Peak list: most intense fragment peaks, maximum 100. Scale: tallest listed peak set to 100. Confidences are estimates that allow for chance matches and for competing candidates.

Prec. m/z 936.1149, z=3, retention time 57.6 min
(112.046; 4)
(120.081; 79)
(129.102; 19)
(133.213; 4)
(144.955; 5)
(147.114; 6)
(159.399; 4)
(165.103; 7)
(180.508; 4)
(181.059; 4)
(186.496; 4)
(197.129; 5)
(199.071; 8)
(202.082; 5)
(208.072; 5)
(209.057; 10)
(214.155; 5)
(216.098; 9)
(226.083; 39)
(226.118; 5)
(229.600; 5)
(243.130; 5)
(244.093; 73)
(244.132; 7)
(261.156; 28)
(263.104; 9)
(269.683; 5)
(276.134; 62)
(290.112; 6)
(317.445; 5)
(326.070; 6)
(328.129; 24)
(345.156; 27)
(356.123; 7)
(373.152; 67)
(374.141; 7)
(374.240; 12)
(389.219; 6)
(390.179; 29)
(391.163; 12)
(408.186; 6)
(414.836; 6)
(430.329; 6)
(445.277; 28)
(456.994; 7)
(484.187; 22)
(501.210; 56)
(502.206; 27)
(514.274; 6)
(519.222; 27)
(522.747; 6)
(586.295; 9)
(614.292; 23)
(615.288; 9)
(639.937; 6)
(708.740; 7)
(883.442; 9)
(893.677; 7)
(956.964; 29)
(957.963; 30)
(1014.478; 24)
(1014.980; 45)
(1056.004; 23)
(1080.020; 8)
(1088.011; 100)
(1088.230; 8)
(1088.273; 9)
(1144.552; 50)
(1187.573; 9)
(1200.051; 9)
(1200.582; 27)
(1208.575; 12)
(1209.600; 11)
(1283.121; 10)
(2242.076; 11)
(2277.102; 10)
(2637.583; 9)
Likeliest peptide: ENFQIFDFSLTEEEM[Oxidation]KDIEALNK (confidence 99%)
Modified residues: oxidation on M15
Cleavages seen: 10 of 22
Source protein: Aldo-keto reductase family 1 member D1 (AKR1D1, P51857)
Position in protein: 282-304
Taxon: Homo sapiens
Precursor neutral mass: 2805.323 Da
Order not shown by the fragments: E1-N2, F8-E19
Labelled peaks: [(120.081, "F immonium"), (129.102, "y1-H2O"), (147.114, "y1"), (216.098, "a2"), (226.083, "b2-H2O"), (244.093, "b2"), (244.132, "y2-NH3"), (261.156, "y2"), (263.104, "internal FD"), (276.134, "internal FQ"), (373.152, "b3-H2O"), (374.240, "y3"), (389.219, "internal FQI"), (390.179, "internal NFQ"), (391.163, "b3"), (445.277, "y4"), (501.210, "b4-H2O"), (519.222, "b4"), (614.292, "b5-H2O"), (956.964, "y16^2"), (1014.478, "y17^2"), (1014.980, "y17^2 isotope"), (1088.011, "y18^2"), (1144.552, "y19^2"), (1208.575, "y20^2")]

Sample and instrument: Organism of origin: Homo sapiens. Proteolysis: trypsin. Ion dissociation was performed by HCD.